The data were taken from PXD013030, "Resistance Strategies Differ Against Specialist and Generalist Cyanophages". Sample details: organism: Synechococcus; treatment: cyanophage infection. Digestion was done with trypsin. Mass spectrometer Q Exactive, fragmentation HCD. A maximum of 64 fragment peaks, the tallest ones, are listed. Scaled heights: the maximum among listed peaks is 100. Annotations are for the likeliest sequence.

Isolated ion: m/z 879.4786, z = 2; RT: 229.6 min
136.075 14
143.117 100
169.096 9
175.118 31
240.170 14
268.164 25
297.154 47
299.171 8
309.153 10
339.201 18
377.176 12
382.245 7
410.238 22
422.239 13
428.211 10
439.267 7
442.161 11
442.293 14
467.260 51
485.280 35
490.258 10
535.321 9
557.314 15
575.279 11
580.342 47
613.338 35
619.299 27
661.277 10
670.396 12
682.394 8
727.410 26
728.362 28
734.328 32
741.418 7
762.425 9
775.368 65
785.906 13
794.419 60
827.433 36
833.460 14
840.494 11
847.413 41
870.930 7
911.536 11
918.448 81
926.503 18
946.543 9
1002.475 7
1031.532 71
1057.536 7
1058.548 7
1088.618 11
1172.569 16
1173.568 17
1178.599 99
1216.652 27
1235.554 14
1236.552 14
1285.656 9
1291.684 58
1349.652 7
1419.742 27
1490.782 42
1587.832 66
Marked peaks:
143.117  a1
169.096  internal PA
175.118  y1
240.170  a2
268.164  b2
297.154  internal PAQ
339.201  b3
377.176  y3
410.238  internal PAQL
439.267  a4
467.260  b4
490.258  y4
580.342  b5
619.299  y5
727.410  b6
734.328  y6
785.906  y14-NH3 2+
794.419  y14 2+
840.494  b7
847.413  y7
911.536  b8
918.448  y8
1031.532  y9
1178.599  y10
1291.684  y11
1419.742  y12
1490.782  y13
1587.832  y14
Interpretation: (+57.02)-IPAQLFLALDELSDR 0.85
Mods: carbamidomethylation on the N-terminus
Monoisotopic mass: 1756.9359 Da
Error: +3.8 ppm
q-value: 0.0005
Measured neutral mass: 1756.943 Da
Residues whose order the peaks leave open: S13-D14